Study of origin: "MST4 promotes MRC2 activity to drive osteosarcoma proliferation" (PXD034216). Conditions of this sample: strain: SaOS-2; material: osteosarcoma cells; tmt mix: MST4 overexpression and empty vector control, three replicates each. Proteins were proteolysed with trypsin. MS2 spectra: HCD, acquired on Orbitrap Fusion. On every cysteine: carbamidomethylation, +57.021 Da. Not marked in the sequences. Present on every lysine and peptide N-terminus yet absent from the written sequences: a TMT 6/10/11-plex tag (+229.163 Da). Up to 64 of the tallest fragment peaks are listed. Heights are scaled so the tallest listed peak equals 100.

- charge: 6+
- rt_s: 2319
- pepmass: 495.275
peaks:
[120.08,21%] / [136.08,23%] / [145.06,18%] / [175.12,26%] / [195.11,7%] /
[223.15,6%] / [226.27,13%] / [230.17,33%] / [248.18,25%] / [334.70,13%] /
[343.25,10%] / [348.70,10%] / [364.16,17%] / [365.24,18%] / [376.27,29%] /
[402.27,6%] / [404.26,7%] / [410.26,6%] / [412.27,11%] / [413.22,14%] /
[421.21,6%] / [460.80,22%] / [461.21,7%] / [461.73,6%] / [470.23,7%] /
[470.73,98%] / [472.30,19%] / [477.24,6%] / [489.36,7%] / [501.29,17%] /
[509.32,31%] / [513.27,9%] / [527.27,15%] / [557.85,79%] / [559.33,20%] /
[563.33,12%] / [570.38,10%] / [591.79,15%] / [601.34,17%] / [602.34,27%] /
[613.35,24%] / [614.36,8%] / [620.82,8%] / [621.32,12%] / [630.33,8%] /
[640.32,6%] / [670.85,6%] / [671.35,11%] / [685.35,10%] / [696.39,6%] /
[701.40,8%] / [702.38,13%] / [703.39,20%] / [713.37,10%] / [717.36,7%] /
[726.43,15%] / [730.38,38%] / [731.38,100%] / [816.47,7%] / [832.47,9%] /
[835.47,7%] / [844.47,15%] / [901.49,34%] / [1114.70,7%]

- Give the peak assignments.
  376.27 y1 +K, 570.38 y3 +PP, 412.27 y5²⁺ +PR, 460.80 y6²⁺ +P, 509.32 y7²⁺ +P, 1114.70 y8 +P, 557.85 y8²⁺, 563.33 y13³⁺, 472.30 b2 +EL, 559.33 b3 +S, 696.39 b4 +H, 348.70 b4²⁺, 413.22 b5²⁺ +E, 470.73 b6²⁺ +D, 527.27 b7²⁺ +L, 591.79 b8²⁺ +E, 640.32 b9²⁺ +P, 461.73 b6-H2O²⁺, 364.16 int PEH, 421.21 int EPPP, 461.21 int PPEH, 671.35 int PPPEHI, 230.17 intact tag

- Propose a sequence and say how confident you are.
  ELSHEDLEPPPEHIPPPPRPPK (very high, 98%)

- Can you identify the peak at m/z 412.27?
  m/z 412.27, ion y5²⁺, the last 5 residues (PRPPK), charge 2+.

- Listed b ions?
  b2, b3, b4, b5, b6, b7, b8 and b9.